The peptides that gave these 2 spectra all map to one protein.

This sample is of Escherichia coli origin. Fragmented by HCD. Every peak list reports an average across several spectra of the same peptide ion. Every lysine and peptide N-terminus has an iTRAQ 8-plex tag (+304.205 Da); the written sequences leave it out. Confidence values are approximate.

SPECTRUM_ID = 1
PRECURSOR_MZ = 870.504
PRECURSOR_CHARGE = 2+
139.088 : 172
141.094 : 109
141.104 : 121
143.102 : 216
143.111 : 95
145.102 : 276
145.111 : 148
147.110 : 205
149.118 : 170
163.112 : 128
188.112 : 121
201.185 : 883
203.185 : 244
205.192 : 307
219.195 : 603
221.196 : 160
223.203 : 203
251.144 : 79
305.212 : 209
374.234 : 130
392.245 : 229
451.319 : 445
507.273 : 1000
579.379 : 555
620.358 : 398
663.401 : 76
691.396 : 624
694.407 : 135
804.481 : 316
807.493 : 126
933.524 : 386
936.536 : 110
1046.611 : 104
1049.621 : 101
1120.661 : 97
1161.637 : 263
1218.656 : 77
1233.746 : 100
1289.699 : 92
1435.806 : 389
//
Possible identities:
1. SDLALELDGAK	near certain
Ion assignments: 451.32 = y1 | 579.38 = y3 | 694.41 = y4 | 807.49 = y5 | 936.54 = y6 | 1049.62 = y7 | 1120.66 = y8 | 1233.75 = y9 | 392.25 = b1 | 507.27 = b2 | 620.36 = b3 | 691.40 = b4 | 804.48 = b5 | 933.52 = b6 | 1046.61 = b7 | 1161.64 = b8 | 1218.66 = b9 | 1289.70 = b10 | 663.40 = a4 | 305.21 = intact tag

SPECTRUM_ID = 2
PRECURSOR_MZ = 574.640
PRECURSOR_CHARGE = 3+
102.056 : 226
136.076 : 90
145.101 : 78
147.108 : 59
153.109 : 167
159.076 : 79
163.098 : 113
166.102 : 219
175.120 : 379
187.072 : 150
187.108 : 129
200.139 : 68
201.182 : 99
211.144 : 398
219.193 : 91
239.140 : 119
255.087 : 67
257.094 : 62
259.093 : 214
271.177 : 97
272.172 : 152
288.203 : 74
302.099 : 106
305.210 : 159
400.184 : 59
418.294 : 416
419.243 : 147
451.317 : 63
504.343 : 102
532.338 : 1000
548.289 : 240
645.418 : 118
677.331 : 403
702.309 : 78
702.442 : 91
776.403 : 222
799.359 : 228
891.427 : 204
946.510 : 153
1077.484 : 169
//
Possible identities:
1. LNIGEDVEEMLR	near certain
Ion assignments: 175.12 = y1 | 288.20 = y2 | 419.24 = y3 | 548.29 = y4 | 677.33 = y5 | 776.40 = y6 | 891.43 = y7 | 1077.48 = y9 | 418.29 = b1 | 532.34 = b2 | 645.42 = b3 | 702.44 = b4 | 946.51 = b6 | 271.18 = y2-NH3 | 504.34 = a2 | 159.08 = internal GE-CO | 187.07 = internal GE | 259.09 = internal EE | 302.10 = internal GED | 102.06 = immonium E | 305.21 = intact tag

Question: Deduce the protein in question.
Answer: Bacterioferritin (bfr, P0ABD3).

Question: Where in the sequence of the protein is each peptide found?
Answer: LNIGEDVEEMLR (77-88), SDLALELDGAK (89-99).

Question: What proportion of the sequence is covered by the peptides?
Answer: Coverage 15% (23/158 residues).